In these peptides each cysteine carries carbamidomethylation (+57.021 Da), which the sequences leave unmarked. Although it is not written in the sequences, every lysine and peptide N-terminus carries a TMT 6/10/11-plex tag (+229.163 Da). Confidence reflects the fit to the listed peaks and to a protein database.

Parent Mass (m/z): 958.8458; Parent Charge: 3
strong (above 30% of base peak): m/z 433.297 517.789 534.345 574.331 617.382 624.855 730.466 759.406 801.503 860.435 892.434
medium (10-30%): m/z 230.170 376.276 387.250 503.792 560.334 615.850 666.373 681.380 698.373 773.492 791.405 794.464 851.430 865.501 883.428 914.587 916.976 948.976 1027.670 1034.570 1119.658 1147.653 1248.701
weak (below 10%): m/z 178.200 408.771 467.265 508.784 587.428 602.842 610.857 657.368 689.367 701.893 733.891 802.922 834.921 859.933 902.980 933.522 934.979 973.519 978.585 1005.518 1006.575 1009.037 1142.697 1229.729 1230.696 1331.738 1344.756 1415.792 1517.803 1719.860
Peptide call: KADCTITM[Oxidation]ADSDLLALM[Oxidation]TGK (0.99)
Molecular formula: C113[13C]12H215N26[15N]3O40S3
Monoisotopic mass: 2873.5157 Da
Bonds covered: 18 of 19
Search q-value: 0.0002
Species: Mus musculus
Observed mass: 2873.516 Da
Order taken from the database: A2-D3
Explained peaks: b12++ (892.434); y6-CH4SO+ (801.503); y4-CH4SO+ (617.382); y5-CH4SO+ (730.466); y3+ (534.345); b7++ (624.855); b5++ (517.789); y2+ (433.297); b6++ (574.331); b3++ (387.250); y7-CH4SO+ (914.587); b6+ (1147.653); b3+ (773.492); b10++ (791.405); b13++ (948.976); y6+ (865.501); b5+ (1034.570); cleaved tag (230.170); y4+ (681.380); b7-H2O++ (615.850); b8++ (698.373); b12-H2O++ (883.428); y5+ (794.464); y1+ (376.276); b7+ (1248.701); a6+ (1119.658); y8-CH4SO+ (1027.670); b9++ (733.891); y7+ (978.585); b1+ (587.428); b4++ (467.265); y10-CH4SO+ (1229.729); b8-H2O++ (689.367); a5+ (1006.575); b12-CH4SO+ (1719.860); b11++ (834.921); y11-CH4SO+ (1344.756); b14++ (1005.518); b4+ (933.522); y9-CH4SO+ (1142.697); b5-H2O++ (508.784); b10-CH4SO+ (1517.803); y12-CH4SO+ (1415.792); b8-CH4SO+ (1331.738); b7-H2O+ (1230.696)

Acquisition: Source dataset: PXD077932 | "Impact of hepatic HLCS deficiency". This one is from Mus musculus. Digestion: trypsin. Mass spectrometer: Orbitrap Fusion Lumos. Fragmentation method: HCD.